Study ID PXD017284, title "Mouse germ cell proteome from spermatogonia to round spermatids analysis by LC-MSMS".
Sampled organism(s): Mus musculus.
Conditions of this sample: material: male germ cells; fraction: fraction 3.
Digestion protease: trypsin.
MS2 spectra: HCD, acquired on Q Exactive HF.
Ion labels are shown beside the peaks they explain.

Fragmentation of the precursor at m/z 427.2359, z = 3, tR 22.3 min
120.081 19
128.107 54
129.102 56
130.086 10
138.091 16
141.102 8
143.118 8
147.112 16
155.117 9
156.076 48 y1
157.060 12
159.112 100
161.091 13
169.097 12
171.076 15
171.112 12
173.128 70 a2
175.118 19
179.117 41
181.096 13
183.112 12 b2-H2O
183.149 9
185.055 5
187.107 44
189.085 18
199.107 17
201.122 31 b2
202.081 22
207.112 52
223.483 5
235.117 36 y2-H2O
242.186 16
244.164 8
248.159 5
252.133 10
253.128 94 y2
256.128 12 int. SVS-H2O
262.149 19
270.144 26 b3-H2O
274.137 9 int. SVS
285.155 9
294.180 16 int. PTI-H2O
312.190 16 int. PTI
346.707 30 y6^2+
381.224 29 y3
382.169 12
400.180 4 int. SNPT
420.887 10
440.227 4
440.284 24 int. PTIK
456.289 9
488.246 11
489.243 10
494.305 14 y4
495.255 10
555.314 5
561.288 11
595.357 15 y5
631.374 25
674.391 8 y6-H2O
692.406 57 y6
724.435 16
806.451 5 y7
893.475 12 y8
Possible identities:
  VTSVSNPTIKPH (confidence 0.99)
Mods: none; Molecular formula: C56H94N16O18; Monoisotopic mass: 1278.6932 Da; Precursor error: -5.7 ppm; Explained intensity: 42%; Backbone bonds with an ion: 9 of 11; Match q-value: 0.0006; Source protein: Rho guanine nucleotide exchange factor 7 (Arhgef7, Q9ES28); Species: Mus musculus; Precursor neutral mass: 1278.686 Da